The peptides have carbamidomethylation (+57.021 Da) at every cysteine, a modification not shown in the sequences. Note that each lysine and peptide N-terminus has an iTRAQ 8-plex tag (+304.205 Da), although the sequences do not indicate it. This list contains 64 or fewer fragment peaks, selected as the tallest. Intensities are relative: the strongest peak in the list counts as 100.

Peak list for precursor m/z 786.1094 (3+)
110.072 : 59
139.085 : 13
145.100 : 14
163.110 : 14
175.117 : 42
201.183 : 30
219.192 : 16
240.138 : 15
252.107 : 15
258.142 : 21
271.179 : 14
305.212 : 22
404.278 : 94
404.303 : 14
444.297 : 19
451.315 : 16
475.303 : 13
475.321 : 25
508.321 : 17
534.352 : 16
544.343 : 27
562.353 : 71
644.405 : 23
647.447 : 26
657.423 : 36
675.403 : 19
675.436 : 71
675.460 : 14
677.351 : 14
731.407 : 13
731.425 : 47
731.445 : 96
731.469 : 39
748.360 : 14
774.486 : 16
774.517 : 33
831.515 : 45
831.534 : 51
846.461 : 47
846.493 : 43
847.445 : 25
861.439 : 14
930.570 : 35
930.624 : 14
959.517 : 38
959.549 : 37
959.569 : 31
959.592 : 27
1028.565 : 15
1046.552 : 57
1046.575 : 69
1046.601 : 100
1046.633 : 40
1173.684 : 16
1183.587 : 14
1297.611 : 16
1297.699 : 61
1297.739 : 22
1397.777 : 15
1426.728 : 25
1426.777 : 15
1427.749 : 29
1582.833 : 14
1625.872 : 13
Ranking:
- VASLVGVEGGHSIDSSLGVLR [confident, 99%]
Calculated mass: 2355.3065 Da
Intensity explained: 52%
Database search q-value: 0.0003
Neutral mass: 2355.306 Da
Stretches of unproven order: S16-L17, G18-L20
Fragment ions:
  110.072 immonium H
  175.117 y1
  252.107 internal GGH
  271.179 y2-NH3
  305.212 intact tag
  404.278 b1
  444.297 y4
  475.321 b2
  534.352 a3
  544.343 b3-H2O
  562.353 b3
  644.405 y6
  657.423 b4-H2O
  675.436 b4
  731.445 y7
  774.517 b5
  831.515 b6
  846.461 y8
  959.549 y9
  1028.565 y10-H2O
  1046.575 y10
  1173.684 b10
  1297.699 y13
  1397.777 b12
  1426.728 y14
  1582.833 y16
  1625.872 b14

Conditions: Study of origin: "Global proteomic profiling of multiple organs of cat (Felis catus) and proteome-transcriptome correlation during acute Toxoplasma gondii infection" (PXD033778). Organism(s): Felis catus. Recorded for this sample: time: 7 days post-infection. The peptides come from proteins digested with trypsin. These spectra were measured on TripleTOF 5600.